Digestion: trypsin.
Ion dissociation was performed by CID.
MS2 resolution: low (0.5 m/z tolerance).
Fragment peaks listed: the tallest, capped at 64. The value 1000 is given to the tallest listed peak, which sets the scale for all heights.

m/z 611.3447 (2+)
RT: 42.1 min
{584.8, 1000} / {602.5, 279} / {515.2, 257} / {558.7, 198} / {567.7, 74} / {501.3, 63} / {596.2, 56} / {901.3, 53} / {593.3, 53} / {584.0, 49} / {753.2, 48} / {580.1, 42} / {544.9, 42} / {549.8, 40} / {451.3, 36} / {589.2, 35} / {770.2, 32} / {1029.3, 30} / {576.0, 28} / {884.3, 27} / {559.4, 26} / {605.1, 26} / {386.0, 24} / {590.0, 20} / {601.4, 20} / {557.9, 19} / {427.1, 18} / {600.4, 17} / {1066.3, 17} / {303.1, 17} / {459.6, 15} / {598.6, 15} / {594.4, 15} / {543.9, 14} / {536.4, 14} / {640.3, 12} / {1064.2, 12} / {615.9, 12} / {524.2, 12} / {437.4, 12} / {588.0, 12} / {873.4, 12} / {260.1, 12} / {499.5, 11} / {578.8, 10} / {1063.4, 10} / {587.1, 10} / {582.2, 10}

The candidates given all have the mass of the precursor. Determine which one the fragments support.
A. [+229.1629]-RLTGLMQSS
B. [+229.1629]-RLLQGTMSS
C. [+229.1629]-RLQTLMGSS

Candidate A.

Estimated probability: 0.99
Marked peaks: b1 386.0, b7 2+ 515.2, b8 2+ 558.7, y6-NH3 605.1, b5-NH3 753.2, b5 770.2, b6-NH3 884.3, b6 901.3, b7 1029.3